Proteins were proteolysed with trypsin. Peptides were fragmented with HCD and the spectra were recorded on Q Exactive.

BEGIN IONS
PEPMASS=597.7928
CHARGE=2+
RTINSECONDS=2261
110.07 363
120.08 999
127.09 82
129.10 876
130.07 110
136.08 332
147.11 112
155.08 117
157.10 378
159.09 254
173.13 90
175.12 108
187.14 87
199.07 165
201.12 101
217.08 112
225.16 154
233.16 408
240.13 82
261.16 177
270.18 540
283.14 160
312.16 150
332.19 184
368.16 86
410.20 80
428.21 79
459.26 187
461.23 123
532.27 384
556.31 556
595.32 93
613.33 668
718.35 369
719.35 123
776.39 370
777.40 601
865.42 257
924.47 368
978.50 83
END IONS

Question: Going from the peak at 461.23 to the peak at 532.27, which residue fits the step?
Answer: The spacing of 71.04 matches alanine (A), whose residue mass is 71.04.

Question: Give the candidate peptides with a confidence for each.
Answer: ESIFWAEGGAK (confidence 0.99)

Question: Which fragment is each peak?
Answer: 120.08 [imm F]; 129.10 [y1-H2O+]; 147.11 [y1+]; 159.09 [imm W]; 199.07 [b2-H2O+]; 201.12 [y2-NH3+]; 217.08 [b2+]; 312.16 [b3-H2O+]; 332.19 [y4+]; 461.23 [y5+]; 532.27 [y6+]; 718.35 [y7+]; 865.42 [y8+]; 978.50 [y9+]

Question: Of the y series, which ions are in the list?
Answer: y1, y4, y5, y6, y7, y8 and y9.

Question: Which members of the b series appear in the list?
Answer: b2.

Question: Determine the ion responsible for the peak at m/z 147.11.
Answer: m/z 147.11: y1+, the last residue (K), charge 1+.

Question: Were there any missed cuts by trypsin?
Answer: No.